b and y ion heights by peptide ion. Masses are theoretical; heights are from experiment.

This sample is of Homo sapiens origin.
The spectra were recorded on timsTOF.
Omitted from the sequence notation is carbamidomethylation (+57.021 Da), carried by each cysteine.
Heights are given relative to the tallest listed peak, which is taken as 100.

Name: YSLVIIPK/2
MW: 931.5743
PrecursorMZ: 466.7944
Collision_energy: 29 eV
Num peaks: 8
244.166 100 y2
357.250 69 y3
364.187 26 b3
463.255 47 b4
470.334 66 y4
569.402 28 y5
682.486 59 y6
769.518 53 y7

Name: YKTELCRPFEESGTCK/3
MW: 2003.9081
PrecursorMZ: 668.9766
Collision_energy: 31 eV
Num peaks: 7
292.166 97 b2
307.143 46 y2
552.245 79 y5
635.340 51 b5
681.287 89 y6
849.893 70 b14^2+
857.382 100 y14^2+

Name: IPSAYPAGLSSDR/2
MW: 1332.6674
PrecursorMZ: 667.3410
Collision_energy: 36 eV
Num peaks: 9
464.210 98 y4
532.277 65 b5
634.315 65 y6
705.353 52 y7
757.388 52 b8
802.405 65 y8
957.504 61 b10
965.469 100 y9
1123.538 22 y11

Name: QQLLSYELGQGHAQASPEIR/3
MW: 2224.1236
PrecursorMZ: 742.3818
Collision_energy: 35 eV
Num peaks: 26
257.124 42 b2
288.203 41 y2
370.208 36 b3
436.235 64 y8^2+
483.293 100 b4
514.298 20 y4
533.275 70 y10^2+
601.330 42 y5
625.815 67 y12^2+
672.367 34 y6
682.357 71 y13^2+
746.879 58 y14^2+
800.426 33 y7
828.410 47 y15^2+
856.424 51 b16^2+
862.430 82 b7
871.463 54 y8
871.926 44 y16^2+
928.469 57 y17^2+
969.471 45 b18^2+
975.515 20 b8
1008.522 20 y9
1032.536 34 b9
1049.040 86 y19^2+
1065.544 45 y10
1250.624 32 y12

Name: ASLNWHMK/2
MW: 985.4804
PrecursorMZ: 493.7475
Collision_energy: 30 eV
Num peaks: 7
386.203 100 b4
415.212 37 y3
601.292 66 y4
715.334 54 y5
828.419 68 y6
840.382 54 b7
915.451 41 y7

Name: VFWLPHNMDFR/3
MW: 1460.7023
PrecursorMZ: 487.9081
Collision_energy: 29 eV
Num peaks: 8
322.187 45 y2
410.182 62 y6^2+
458.708 100 y7^2+
515.250 42 y8^2+
682.298 30 y5
819.357 36 y6
916.409 76 y7
1029.493 16 y8